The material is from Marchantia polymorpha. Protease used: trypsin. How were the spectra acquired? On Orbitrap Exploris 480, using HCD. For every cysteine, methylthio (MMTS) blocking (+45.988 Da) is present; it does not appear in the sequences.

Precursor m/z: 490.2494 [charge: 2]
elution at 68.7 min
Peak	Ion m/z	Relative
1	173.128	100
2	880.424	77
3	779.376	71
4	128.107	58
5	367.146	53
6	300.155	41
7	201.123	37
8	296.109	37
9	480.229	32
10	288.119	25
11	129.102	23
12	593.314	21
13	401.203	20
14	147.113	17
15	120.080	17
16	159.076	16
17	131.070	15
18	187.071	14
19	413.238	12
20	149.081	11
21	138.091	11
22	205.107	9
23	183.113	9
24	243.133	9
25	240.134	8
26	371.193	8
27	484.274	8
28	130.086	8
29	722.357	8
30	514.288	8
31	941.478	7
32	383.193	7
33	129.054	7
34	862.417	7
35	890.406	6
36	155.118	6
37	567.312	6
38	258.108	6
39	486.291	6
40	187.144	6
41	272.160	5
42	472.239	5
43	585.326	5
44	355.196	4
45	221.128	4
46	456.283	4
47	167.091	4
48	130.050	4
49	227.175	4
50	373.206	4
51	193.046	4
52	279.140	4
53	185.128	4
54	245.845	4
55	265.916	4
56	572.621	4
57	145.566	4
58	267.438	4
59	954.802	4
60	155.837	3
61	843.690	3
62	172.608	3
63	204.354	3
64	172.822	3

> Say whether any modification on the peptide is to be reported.
No.

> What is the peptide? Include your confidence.
VTGELLACK (99%)

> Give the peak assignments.
173.128 a2
880.424 y8
779.376 y7
367.146 y3
300.155 internal GEL
201.123 b2
296.109 y2
480.229 y4
288.119 internal TGE
129.102 y1-H2O
593.314 y5
401.203 internal TGEL
147.113 y1
159.076 internal TG
187.071 internal GE
413.238 internal GELL
183.113 b2-H2O
243.133 internal EL
240.134 b3-H2O
130.086 y1-NH3
722.357 y6
862.417 y8-H2O
227.175 internal LL
185.128 internal LA

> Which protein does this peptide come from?
non-specific serine/threonine protein kinase (AXG93_4530s1170, A0A176VW93), residues 102 to 110; it is shared, with other genes numbering 1.

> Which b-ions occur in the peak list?
b2.

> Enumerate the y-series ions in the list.
y1, y2, y3, y4, y5, y6, y7 and y8.